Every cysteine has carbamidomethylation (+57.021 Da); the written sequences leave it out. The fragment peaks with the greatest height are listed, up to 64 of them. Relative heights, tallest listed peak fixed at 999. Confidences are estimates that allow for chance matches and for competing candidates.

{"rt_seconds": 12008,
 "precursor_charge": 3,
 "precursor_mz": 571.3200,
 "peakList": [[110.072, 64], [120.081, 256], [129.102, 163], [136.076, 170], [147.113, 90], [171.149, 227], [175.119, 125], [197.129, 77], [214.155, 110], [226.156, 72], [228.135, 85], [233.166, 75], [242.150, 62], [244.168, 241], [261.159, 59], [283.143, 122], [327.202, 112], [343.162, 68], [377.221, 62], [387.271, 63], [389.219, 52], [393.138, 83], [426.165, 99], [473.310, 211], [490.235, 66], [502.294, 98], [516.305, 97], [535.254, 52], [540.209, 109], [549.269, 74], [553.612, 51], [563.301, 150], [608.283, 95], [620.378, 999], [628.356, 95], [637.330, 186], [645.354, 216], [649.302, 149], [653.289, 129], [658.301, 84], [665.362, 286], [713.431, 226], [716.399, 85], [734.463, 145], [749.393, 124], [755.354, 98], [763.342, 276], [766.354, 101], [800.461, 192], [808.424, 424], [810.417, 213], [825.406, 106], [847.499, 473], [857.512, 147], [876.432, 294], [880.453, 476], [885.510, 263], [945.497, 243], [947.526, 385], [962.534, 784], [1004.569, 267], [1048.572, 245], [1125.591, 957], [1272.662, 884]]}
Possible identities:
- VVQLFYDNIFTKPK - 99%
Mods: none | Molecular formula: C83H126N18O21 | Calculated monoisotopic mass: 1710.9345 Da | Error: +2.1 ppm | Bond coverage: 9 of 13 | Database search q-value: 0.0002 | Source protein: Phosphate carrier protein, putative (BN1205_029620, B9PRN1) | Species: Toxoplasma gondii
Assigned peaks:
* 120.081 = imm(F)
* 129.102 = y1-H2O
* 136.076 = imm(Y)
* 147.113 = y1
* 171.149 = a2
* 214.155 = internal-QL-CO
* 226.156 = y2-H2O
* 228.135 = internal-VQ
* 233.166 = internal-LF-CO
* 242.150 = internal-QL
* 244.168 = y2
* 261.159 = internal-LF
* 327.202 = b3
* 343.162 = internal-DNI
* 377.221 = internal-FTK
* 389.219 = internal-QLF
* 393.138 = internal-YDN
* 426.165 = internal-FYD
* 473.310 = y4
* 540.209 = internal-FYDN
* 563.301 = y9^2+
* 620.378 = y5
* 847.499 = y7
* 945.497 = y8-NH3
* 962.534 = y8
* 1125.591 = y9
* 1272.662 = y10

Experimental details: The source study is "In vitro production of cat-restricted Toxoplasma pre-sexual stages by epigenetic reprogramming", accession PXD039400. Organisms in this study: Homo sapiens and Toxoplasma gondii RH. The peptides result from digestion with trypsin. Acquisition was done on Q Exactive HF.